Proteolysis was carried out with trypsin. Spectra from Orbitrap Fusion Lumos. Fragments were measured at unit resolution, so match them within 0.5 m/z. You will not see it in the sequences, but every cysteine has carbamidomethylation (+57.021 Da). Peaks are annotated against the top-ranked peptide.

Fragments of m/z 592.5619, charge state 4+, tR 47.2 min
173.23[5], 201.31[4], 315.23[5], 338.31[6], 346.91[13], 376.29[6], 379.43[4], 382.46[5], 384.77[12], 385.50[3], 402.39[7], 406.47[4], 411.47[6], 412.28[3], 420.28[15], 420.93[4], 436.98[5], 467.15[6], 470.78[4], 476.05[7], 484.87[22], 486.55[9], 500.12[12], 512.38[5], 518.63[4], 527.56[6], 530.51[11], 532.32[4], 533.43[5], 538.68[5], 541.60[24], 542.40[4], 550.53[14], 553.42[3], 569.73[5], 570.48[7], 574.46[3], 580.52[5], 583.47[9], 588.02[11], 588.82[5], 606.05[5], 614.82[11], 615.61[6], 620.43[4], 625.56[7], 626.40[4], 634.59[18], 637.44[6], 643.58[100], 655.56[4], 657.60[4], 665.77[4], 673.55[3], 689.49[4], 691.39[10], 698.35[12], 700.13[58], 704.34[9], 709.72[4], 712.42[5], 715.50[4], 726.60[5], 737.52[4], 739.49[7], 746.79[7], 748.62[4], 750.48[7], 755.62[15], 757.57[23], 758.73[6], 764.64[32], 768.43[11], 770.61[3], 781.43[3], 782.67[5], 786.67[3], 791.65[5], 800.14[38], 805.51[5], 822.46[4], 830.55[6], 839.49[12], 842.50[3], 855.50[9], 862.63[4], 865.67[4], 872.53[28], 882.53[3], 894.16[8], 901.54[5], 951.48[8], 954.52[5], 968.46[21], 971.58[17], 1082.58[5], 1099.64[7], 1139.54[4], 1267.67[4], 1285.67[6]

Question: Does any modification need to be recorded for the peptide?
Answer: The answer is no.

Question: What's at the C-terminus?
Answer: It is arginine (R).

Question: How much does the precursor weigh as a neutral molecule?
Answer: The calculation (m/z − 1.00728) × 4 returns 2366.218 Da.

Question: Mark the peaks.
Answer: 657.60 y5 | 1099.64 y9 | 550.53 y9(2+) | 1285.67 y11 +AD | 643.58 y11(2+) | 700.13 y12(2+) +I | 757.57 y13(2+) +D | 315.23 b3 +NLS | 553.42 b5 +TH | 739.49 b6 +W | 755.62 b13(2+) | 839.49 y7-18 | 634.59 y11-18(2+) or b11(2+) | 968.46 y8-18 or y16-17(2+) | 588.02 parent-18(4+)

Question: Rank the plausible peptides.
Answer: NLSTHWDDIADLEEAKKLLR
Confidence in the match: 99%
Alternatives: nothing close